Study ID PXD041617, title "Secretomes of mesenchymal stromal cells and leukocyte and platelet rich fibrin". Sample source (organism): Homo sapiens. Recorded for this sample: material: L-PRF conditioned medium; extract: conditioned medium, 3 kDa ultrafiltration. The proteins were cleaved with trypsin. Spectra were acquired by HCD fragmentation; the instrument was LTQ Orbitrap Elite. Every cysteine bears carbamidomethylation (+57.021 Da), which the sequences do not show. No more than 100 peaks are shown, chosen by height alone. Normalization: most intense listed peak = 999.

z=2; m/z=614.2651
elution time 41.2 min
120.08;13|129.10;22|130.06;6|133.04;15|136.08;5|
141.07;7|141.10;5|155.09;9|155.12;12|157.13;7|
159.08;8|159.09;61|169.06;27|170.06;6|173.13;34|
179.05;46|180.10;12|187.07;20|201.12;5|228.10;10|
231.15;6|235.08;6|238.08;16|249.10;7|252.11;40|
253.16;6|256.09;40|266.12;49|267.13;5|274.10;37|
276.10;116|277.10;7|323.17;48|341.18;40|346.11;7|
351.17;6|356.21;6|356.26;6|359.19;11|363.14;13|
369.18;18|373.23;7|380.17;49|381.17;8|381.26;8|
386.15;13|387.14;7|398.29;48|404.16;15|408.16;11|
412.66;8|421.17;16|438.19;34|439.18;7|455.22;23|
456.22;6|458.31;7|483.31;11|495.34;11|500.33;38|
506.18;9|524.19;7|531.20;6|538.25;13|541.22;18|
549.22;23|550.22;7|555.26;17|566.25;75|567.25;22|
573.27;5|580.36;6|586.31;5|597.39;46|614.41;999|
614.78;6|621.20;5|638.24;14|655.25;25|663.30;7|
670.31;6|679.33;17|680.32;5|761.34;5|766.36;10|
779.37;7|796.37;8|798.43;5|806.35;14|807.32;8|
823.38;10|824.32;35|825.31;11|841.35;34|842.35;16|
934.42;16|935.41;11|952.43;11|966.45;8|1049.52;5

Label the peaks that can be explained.
276.10 = y2, 566.25 = WNHQ internal, 159.09 = Imm-W, 380.17 = NHQ internal, 179.05 = y1, 256.09 = b3-18, 274.10 = b3, 824.32 = y6-17, 438.19 = WNH internal, 841.35 = y6, 169.06 = b2-18, 655.25 = y5, 567.25 = WNHQ internal iso1, 187.07 = b2, 541.22 = y4, 369.18 = b4-18, 555.26 = b5-18, 842.35 = y6 iso1, 934.42 = b8-18, 421.17 = y6^2, 133.04 = Imm-C(cam), 404.16 = y3, 806.35 = b7-18, 638.24 = y5-17, 386.15 = y3-18, 952.43 = b8, 412.66 = y6-17^2, 381.17 = NHQ internal iso1, 159.08 = a2, 524.19 = y4-17, 387.14 = y3-17, 277.10 = y2 iso1, 573.27 = b5

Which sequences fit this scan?
EGSIWNHQPC, 0.99